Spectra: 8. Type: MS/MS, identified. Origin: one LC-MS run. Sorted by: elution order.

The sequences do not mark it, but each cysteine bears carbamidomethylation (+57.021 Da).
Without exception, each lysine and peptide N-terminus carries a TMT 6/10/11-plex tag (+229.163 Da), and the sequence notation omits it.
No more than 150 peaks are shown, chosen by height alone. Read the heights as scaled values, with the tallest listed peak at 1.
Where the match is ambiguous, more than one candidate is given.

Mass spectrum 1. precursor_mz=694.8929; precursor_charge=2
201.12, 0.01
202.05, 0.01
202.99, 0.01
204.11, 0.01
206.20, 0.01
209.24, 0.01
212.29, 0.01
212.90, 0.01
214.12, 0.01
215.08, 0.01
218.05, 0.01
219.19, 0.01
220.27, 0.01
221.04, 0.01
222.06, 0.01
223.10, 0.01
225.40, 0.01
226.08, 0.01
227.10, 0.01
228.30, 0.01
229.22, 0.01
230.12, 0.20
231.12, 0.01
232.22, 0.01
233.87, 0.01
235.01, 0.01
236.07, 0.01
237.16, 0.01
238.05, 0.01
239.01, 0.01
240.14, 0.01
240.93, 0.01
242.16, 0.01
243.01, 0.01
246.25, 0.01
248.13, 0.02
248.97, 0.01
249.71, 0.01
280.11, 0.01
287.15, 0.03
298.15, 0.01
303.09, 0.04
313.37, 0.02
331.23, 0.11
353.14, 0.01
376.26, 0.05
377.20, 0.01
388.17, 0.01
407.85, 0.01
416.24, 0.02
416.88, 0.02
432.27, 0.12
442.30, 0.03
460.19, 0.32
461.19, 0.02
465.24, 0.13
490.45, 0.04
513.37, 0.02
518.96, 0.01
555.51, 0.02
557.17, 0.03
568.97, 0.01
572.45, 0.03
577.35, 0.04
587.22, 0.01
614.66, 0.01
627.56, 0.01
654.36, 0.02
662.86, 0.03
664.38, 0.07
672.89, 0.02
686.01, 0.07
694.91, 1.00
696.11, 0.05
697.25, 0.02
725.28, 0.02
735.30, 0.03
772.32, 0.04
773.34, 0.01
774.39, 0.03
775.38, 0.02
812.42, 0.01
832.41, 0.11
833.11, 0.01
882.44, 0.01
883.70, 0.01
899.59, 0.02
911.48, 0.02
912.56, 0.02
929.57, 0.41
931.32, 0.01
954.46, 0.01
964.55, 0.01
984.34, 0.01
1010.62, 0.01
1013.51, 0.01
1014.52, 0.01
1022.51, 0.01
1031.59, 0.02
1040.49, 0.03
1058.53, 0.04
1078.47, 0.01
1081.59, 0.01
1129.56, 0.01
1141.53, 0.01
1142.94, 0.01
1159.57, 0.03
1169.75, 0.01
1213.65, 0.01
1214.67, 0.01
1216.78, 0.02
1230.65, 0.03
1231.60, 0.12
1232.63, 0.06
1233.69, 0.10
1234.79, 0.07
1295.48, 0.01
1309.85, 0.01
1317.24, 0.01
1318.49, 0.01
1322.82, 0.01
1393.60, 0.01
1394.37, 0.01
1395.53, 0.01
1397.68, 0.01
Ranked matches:
1. TEPPASSNK (confidence 99%)
Modifications: only the fixed ones | Formula: C54[13C]8H103N13[15N]2O20 | Precursor mass error: -0.0 ppm | Bond coverage: 8 of 8 | Protein: Fibronectin type-III domain-containing protein 3A (Fndc3a, Q8BX90) | Precursor neutral mass: 1387.771 Da | Residues whose order the peaks leave open: none
Assignments: [(303.09, "a(1)"), (331.23, "b(1)"), (376.26, "y(1)"), (377.20, "y(1) M+1"), (416.88, "y(6)++"), (432.27, "a(2)"), (442.30, "b(2)-H2O"), (460.19, "b(2)"), (461.19, "b(2) M+1"), (465.24, "y(7)++"), (490.45, "y(2)"), (557.17, "b(3)"), (577.35, "y(3)"), (654.36, "b(4)"), (664.38, "y(4)"), (686.01, "parent-H2O++"), (725.28, "b(5)"), (812.42, "b(6)"), (832.41, "y(6)"), (899.59, "b(7)"), (911.48, "y(7)-H2O"), (912.56, "y(7)-H2O M+1"), (929.57, "y(7)"), (1013.51, "b(8)"), (1040.49, "y(8)-H2O"), (1058.53, "y(8)")]

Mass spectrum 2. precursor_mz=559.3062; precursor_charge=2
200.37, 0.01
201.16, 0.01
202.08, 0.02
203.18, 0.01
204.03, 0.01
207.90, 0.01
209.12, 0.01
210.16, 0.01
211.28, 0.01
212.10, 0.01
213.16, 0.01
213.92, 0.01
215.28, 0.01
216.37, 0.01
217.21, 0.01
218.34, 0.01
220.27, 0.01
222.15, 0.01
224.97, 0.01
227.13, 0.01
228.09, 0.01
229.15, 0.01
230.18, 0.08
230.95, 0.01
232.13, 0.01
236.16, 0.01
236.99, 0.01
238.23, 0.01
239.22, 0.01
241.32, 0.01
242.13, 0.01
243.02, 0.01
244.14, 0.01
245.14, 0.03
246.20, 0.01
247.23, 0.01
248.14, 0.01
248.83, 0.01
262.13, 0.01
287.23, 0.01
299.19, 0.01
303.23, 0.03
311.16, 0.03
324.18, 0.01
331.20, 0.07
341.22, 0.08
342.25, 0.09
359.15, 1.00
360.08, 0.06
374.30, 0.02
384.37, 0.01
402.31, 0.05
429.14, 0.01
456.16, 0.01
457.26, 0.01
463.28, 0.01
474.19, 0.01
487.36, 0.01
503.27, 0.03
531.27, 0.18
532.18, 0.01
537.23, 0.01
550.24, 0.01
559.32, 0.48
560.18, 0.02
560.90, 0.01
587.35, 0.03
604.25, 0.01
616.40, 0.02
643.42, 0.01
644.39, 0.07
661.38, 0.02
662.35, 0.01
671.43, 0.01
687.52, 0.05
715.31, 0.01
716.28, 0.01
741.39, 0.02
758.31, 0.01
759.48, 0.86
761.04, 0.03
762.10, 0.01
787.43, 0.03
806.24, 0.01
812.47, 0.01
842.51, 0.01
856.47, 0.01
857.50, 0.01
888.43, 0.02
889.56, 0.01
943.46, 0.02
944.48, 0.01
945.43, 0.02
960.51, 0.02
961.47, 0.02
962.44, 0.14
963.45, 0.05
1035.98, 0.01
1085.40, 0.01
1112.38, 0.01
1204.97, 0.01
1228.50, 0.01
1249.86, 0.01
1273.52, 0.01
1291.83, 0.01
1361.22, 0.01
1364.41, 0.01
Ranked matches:
1. TAELDPSR (confidence 99%)
Modifications: only the fixed ones | Formula: C44[13C]4H81N12[15N]O17 | Precursor mass error: +0.0 ppm | Bond coverage: 5 of 7 | Protein: 2-acylglycerol O-acyltransferase 2 (Mogat2, Q80W94) | Precursor neutral mass: 1116.598 Da | Residues whose order the peaks leave open: P6-R8
Assignments: [(245.14, "y(2)-NH3"), (303.23, "a(1)"), (331.20, "b(1)"), (341.22, "y(3)-H2O"), (342.25, "y(3)-NH3"), (359.15, "y(3)"), (360.08, "y(3) M+1"), (402.31, "b(2)"), (503.27, "a(3)"), (531.27, "b(3)"), (532.18, "b(3) M+1"), (587.35, "y(5)"), (644.39, "b(4)"), (741.39, "b(5)-H2O"), (759.48, "b(5)"), (787.43, "y(7)")]

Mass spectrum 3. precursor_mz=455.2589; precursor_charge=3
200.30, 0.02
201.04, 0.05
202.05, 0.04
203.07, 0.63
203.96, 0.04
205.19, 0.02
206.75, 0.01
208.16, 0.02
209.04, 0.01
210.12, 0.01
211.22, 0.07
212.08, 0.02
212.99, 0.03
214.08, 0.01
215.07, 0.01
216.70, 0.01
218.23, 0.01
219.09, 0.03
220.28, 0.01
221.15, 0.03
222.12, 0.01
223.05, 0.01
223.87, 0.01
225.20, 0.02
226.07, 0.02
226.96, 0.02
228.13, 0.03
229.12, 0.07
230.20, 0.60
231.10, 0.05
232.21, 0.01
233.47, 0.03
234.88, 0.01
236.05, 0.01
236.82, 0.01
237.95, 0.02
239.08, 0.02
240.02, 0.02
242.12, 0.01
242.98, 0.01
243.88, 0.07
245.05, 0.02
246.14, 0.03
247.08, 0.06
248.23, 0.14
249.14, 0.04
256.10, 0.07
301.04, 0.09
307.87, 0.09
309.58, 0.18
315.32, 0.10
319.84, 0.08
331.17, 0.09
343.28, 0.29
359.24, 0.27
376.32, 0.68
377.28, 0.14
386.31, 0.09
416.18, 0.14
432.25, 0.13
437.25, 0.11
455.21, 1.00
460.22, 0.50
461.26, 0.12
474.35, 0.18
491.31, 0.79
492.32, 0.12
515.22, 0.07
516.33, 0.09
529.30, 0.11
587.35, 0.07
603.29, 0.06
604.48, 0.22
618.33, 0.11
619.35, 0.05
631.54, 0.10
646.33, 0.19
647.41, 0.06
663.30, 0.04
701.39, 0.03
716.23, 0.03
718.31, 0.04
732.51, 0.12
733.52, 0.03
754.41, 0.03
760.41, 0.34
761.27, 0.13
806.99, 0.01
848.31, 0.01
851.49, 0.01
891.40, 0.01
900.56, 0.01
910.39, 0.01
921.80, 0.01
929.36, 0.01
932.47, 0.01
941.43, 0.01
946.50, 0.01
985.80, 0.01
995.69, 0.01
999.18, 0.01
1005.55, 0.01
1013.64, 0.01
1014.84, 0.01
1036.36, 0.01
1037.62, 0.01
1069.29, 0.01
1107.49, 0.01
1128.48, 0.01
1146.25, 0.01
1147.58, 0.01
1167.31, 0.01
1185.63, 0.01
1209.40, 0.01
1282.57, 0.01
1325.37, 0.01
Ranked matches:
1. ETWNIDK (confidence 99%)
Modifications: only the fixed ones | Formula: C56[13C]8H100N12[15N]2O18 | Precursor mass error: -0.0 ppm | Bond coverage: 6 of 6 | Protein: Sucrase-isomaltase, intestinal (Mgam, A0A571BF69) | Precursor neutral mass: 1362.755 Da | Residues whose order the peaks leave open: none
Assignments: [(246.14, "y(2)++"), (331.17, "a(1)"), (359.24, "b(1)"), (376.32, "y(1)"), (377.28, "y(1) M+1"), (432.25, "a(2)"), (437.25, "b(5)++"), (460.22, "b(2)"), (461.26, "b(2) M+1"), (474.35, "y(2)-NH3"), (491.31, "y(2)"), (492.32, "y(2) M+1"), (587.35, "y(3)-NH3"), (604.48, "y(3)"), (618.33, "a(3)"), (646.33, "b(3)"), (647.41, "b(3) M+1"), (701.39, "y(4)-NH3"), (718.31, "y(4)"), (760.41, "b(4)"), (761.27, "b(4) M+1")]

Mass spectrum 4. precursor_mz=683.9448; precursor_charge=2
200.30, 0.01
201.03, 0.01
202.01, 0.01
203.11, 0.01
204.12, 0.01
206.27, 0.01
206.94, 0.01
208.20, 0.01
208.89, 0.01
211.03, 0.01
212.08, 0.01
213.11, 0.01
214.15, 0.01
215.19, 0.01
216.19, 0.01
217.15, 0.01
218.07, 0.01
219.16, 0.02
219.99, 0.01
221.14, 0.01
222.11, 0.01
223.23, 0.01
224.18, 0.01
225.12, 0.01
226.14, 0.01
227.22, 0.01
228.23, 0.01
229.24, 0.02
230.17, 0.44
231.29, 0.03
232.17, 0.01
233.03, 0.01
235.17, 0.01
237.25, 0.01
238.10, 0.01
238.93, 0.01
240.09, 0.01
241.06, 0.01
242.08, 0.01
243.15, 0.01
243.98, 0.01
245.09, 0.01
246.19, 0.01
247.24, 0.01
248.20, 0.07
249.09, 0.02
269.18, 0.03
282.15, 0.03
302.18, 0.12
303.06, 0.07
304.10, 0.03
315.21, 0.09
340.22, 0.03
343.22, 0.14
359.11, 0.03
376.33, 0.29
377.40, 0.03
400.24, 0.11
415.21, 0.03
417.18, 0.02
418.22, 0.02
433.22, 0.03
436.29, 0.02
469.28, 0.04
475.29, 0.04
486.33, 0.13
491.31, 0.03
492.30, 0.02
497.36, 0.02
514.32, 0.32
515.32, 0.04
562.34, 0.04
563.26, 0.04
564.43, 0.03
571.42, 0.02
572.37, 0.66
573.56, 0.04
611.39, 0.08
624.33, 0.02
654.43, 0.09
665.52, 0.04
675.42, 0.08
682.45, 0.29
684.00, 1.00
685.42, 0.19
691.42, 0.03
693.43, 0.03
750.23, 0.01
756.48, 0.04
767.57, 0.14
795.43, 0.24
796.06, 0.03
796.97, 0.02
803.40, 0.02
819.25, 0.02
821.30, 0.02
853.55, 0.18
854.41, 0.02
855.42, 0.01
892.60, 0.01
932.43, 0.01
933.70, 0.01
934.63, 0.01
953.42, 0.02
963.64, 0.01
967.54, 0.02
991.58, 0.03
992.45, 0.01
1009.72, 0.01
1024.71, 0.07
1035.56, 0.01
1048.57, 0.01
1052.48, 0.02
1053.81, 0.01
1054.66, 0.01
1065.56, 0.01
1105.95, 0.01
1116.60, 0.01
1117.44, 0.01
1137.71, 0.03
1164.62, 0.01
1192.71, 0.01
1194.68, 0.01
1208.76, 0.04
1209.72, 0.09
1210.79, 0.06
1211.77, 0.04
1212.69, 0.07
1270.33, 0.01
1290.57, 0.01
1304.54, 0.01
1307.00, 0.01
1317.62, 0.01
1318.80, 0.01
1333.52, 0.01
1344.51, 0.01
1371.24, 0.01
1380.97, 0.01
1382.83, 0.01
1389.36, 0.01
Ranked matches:
1. LGNPALPVK (confidence 99%)
Modifications: only the fixed ones | Formula: C58[13C]8H113N13[15N]2O15 | Precursor mass error: +0.1 ppm | Bond coverage: 7 of 8 | Protein: CUB domain-containing protein 1 (Cdcp1, Q5U462) | Precursor neutral mass: 1365.875 Da | Residues whose order the peaks leave open: A5-L6
Assignments: [(315.21, "a(1)"), (343.22, "b(1)"), (376.33, "y(1)"), (377.40, "y(1) M+1"), (400.24, "b(2)"), (475.29, "y(2)"), (486.33, "a(3)"), (497.36, "b(3)-NH3"), (514.32, "b(3)"), (515.32, "b(3) M+1"), (572.37, "y(3)"), (573.56, "y(3) M+1"), (611.39, "b(4)"), (654.43, "a(5)"), (756.48, "y(5)"), (767.57, "a(6)"), (795.43, "b(6)"), (853.55, "y(6)"), (854.41, "y(6) M+1"), (967.54, "y(7)"), (991.58, "b(8)"), (992.45, "b(8) M+1"), (1024.71, "y(8)")]

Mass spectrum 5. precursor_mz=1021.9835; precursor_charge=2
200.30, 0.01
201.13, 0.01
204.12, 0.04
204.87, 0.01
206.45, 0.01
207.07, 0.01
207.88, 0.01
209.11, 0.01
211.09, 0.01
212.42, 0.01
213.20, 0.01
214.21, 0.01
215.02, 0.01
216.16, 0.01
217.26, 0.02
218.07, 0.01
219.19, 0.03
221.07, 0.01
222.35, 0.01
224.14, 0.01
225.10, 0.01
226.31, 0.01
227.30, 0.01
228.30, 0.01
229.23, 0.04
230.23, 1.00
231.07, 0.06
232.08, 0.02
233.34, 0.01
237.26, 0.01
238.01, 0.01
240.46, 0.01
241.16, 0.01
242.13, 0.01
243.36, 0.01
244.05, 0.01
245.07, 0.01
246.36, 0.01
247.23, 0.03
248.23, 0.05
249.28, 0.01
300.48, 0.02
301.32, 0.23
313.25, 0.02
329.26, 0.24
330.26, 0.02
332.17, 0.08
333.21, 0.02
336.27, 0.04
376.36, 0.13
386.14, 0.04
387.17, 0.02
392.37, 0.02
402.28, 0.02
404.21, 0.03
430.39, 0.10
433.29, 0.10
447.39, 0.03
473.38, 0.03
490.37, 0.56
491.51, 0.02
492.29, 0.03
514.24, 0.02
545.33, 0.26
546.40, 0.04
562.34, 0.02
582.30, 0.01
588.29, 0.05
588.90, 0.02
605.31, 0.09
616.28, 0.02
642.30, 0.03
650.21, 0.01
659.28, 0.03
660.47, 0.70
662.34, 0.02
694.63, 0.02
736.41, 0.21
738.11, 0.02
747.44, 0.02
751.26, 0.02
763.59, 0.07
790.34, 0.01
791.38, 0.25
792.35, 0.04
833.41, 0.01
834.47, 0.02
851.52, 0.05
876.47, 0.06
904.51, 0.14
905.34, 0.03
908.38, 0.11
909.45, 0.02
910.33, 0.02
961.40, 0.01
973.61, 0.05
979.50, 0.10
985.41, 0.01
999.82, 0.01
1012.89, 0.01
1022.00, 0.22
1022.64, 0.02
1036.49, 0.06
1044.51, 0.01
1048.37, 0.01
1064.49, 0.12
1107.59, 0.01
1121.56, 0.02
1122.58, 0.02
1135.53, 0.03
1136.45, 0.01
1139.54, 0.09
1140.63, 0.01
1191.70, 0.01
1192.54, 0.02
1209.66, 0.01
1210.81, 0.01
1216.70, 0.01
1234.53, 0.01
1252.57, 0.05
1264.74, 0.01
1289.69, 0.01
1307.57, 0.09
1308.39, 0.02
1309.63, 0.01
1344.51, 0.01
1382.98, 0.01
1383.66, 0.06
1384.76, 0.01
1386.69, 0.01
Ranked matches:
1. VTDDMLCAGDMDGGK (confidence 99%)
Modifications: only the fixed ones | Formula: C77[13C]8H141N19[15N]2O30S3 | Precursor mass error: +0.0 ppm | Bond coverage: 14 of 14 | Precursor neutral mass: 2041.952 Da | Residues whose order the peaks leave open: none
Assignments: [(301.32, "a(1)"), (329.26, "b(1)"), (376.36, "y(1)"), (402.28, "a(2)"), (430.39, "b(2)"), (433.29, "y(2)"), (473.38, "y(3)-NH3"), (490.37, "y(3)"), (491.51, "y(3) M+1"), (545.33, "b(3)"), (546.40, "b(3) M+1"), (588.29, "y(4)-NH3"), (605.31, "y(4)"), (642.30, "b(4)-H2O"), (660.47, "b(4)"), (736.41, "y(5)"), (791.38, "b(5)"), (792.35, "b(5) M+1"), (851.52, "y(6)"), (876.47, "a(6)"), (904.51, "b(6)"), (905.34, "b(6) M+1"), (908.38, "y(7)"), (909.45, "y(7) M+1"), (979.50, "y(8)"), (1036.49, "a(7)"), (1064.49, "b(7)"), (1122.58, "y(9)-NH3"), (1135.53, "b(8)"), (1136.45, "b(8) M+1"), (1139.54, "y(9)"), (1140.63, "y(9) M+1"), (1252.57, "y(10)"), (1307.57, "b(10)"), (1308.39, "b(10) M+1"), (1383.66, "y(11)"), (1384.76, "y(11) M+1")]

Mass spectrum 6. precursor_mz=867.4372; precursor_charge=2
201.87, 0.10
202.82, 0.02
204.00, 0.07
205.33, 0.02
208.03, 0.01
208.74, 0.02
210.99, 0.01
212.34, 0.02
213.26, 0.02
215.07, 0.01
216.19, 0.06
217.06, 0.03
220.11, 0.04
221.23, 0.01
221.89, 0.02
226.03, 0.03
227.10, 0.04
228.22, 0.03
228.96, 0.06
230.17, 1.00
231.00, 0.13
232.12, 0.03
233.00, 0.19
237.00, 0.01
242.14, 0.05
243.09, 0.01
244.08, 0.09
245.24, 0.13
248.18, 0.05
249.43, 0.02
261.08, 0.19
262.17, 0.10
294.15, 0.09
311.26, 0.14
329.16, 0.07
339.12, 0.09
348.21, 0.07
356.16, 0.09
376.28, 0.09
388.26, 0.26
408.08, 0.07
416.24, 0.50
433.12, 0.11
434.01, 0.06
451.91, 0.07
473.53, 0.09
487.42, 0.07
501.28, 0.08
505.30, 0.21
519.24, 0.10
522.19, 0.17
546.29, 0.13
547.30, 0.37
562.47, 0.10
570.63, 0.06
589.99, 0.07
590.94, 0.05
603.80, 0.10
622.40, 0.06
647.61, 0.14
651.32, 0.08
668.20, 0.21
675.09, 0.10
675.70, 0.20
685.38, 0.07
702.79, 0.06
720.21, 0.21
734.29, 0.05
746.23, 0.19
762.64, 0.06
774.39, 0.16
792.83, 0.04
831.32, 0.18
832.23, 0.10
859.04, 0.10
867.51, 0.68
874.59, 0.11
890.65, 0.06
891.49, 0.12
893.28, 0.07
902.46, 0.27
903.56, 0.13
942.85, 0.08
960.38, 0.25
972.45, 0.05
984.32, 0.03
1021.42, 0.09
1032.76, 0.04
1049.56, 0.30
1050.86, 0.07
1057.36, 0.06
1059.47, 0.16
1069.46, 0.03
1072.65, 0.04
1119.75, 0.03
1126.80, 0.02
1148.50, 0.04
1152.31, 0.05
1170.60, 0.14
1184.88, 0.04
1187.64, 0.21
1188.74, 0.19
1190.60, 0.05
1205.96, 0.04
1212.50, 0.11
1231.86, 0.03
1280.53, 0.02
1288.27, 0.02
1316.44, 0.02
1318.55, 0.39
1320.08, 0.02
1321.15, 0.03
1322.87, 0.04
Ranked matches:
1. WMQVGAFYPYSR (confidence 99%)
Modifications: only the fixed ones | Formula: C80[13C]4H117N18[15N]O19S | Precursor mass error: +0.0 ppm | Bond coverage: 9 of 11 | Protein: Sucrase-isomaltase, intestinal (Sis, F8VQM5) | Precursor neutral mass: 1732.860 Da | Residues whose order the peaks leave open: P9-Y10, S11-R12
Assignments: [(244.08, "y(2)-H2O"), (262.17, "y(2)"), (388.26, "a(1)"), (416.24, "b(1)"), (505.30, "y(4)-NH3"), (519.24, "a(2)"), (522.19, "y(4)"), (547.30, "b(2)"), (668.20, "y(5)-NH3"), (685.38, "y(5)"), (774.39, "b(4)"), (831.32, "b(5)"), (832.23, "b(5) M+1"), (902.46, "b(6)"), (960.38, "y(8)"), (1049.56, "b(7)"), (1059.47, "y(9)"), (1187.64, "y(10)"), (1188.74, "y(10) M+1"), (1212.50, "b(8)"), (1318.55, "y(11)")]

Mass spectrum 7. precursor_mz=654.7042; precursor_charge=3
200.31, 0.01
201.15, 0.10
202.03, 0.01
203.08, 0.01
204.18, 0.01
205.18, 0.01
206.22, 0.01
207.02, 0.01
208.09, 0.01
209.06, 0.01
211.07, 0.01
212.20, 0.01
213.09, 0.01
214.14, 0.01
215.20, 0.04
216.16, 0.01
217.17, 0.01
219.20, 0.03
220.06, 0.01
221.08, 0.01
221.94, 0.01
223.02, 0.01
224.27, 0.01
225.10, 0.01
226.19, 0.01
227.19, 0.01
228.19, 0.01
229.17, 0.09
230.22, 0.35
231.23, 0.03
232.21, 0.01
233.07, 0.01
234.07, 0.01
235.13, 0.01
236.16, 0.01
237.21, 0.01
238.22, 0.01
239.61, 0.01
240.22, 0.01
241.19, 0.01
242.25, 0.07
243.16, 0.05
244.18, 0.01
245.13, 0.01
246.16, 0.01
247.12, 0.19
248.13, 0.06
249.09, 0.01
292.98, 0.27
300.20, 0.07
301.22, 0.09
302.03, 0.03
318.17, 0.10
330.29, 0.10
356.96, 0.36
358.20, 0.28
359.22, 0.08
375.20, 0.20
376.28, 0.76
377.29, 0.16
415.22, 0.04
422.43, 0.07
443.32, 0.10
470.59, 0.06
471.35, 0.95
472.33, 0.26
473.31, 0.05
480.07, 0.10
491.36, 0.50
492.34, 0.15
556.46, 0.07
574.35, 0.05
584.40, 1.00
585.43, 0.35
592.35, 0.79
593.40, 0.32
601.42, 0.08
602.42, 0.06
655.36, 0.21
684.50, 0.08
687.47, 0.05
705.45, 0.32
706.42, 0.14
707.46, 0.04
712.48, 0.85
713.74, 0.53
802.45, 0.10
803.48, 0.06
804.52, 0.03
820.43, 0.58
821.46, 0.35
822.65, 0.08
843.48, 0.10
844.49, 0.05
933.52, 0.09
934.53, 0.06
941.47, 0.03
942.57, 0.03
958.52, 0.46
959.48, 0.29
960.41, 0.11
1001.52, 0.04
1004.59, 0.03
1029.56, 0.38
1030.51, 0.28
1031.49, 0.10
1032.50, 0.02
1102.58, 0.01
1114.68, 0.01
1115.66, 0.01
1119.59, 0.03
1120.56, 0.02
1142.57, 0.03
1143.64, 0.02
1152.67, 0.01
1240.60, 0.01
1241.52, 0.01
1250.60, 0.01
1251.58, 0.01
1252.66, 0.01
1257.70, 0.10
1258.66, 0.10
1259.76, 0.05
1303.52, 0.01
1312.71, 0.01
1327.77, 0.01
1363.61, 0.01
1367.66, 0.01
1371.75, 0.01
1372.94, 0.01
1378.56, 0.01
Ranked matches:
1. GALLQMDAIDLTDK (confidence 99%)
Modifications: only the fixed ones | Formula: C80[13C]8H150N18[15N]2O27S | Precursor mass error: -0.1 ppm | Bond coverage: 11 of 13 | Protein: Apoptosis-associated speck-like protein containing a CARD (Pycard, Q9EPB4) | Precursor neutral mass: 1961.091 Da | Residues whose order the peaks leave open: G1-L3
Assignments: [(330.29, "a(2)"), (356.96, "b(5)++"), (376.28, "y(1)"), (377.29, "y(1) M+1"), (443.32, "a(3)"), (471.35, "b(3)"), (472.33, "b(3) M+1"), (480.07, "b(7)++"), (491.36, "y(2)"), (492.34, "y(2) M+1"), (574.35, "y(3)-H2O"), (584.40, "b(4)"), (585.43, "b(4) M+1"), (592.35, "y(3)"), (593.40, "y(3) M+1"), (684.50, "a(5)"), (687.47, "y(4)-H2O"), (705.45, "y(4)"), (706.42, "y(4) M+1"), (712.48, "b(5)"), (802.45, "y(5)-H2O"), (820.43, "y(5)"), (821.46, "y(5) M+1"), (843.48, "b(6)"), (844.49, "b(6) M+1"), (933.52, "y(6)"), (934.53, "y(6) M+1"), (941.47, "b(7)-NH3"), (958.52, "b(7)"), (959.48, "b(7) M+1"), (1004.59, "y(7)"), (1029.56, "b(8)"), (1030.51, "b(8) M+1"), (1119.59, "y(8)"), (1120.56, "y(8) M+1"), (1142.57, "b(9)"), (1143.64, "b(9) M+1"), (1257.70, "b(10)")]

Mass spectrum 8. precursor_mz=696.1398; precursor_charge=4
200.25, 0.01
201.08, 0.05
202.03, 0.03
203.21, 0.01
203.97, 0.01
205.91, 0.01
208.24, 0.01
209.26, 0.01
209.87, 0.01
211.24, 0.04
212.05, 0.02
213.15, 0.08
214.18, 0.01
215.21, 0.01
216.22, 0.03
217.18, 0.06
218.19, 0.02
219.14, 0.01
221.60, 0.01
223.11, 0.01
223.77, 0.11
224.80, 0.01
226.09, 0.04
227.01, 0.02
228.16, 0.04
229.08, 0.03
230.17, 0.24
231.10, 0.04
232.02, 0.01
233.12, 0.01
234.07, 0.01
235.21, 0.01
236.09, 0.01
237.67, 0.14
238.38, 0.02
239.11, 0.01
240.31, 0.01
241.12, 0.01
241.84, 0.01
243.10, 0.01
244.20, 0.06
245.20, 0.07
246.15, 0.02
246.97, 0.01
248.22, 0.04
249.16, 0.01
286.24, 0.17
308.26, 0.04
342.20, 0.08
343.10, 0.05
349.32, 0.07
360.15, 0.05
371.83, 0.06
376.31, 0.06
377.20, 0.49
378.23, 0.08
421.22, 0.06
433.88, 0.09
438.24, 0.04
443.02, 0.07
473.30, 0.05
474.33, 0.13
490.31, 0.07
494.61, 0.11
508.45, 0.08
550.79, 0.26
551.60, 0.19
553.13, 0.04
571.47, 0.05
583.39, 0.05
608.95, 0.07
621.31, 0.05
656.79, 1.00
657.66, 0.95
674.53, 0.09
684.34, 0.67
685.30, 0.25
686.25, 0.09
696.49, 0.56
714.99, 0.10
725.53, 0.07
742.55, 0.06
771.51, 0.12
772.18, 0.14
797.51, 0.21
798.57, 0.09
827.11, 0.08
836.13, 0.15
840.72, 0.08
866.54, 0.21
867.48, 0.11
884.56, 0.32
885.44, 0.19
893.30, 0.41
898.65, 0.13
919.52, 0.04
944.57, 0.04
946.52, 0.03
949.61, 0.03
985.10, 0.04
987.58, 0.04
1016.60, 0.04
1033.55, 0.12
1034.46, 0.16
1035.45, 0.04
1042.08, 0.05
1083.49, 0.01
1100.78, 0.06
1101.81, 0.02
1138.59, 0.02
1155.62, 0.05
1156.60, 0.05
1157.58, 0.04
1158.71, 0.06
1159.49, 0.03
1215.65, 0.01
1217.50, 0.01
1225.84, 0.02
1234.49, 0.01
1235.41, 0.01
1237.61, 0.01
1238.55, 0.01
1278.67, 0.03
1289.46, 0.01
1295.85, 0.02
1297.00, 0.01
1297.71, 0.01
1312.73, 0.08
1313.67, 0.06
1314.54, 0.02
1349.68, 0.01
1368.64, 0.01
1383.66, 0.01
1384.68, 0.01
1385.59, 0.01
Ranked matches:
1. FPPLISINENDPDLMNPIKR (confidence 99%)
Modifications: only the fixed ones | Formula: C120[13C]8H207N29[15N]2O35S | Precursor mass error: +0.0 ppm | Bond coverage: 13 of 19 | Precursor neutral mass: 2780.530 Da | Residues whose order the peaks leave open: N10-D11, P12-D13, M15-N16, P17-R20
Assignments: [(237.67, "b(2)++"), (286.24, "b(3)++"), (349.32, "a(1)"), (377.20, "b(1)"), (378.23, "b(1) M+1"), (474.33, "b(2)"), (494.61, "y(6)++"), (550.79, "y(7)++"), (571.47, "b(3)"), (684.34, "b(4)"), (685.30, "b(4) M+1"), (725.53, "y(4)-NH3"), (742.55, "y(4)"), (771.51, "y(11)++"), (797.51, "b(5)"), (798.57, "b(5) M+1"), (836.13, "y(12)++"), (866.54, "b(6)-H2O"), (867.48, "b(6)-H2O M+1"), (884.56, "b(6)"), (885.44, "b(6) M+1"), (893.30, "y(13)++"), (949.61, "y(14)++"), (987.58, "y(6)"), (1100.78, "y(7)"), (1101.81, "y(7) M+1"), (1312.73, "y(9)"), (1313.67, "y(9) M+1")]

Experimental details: Biological source: Mus musculus. Mice were treated with chemotherapy (doxorubicin, cyclophosphamide and paclitaxel) to relate intestinal inflammation, gut microbiome changes and cognitive changes. Proteins were quantified in one TMT multiplex combining treated and control samples, split into basic-pH super-fractions. Peptides were generated by digestion with trypsin. Instrument | Orbitrap Eclipse. Expect fragment mass errors of up to 0.5 m/z.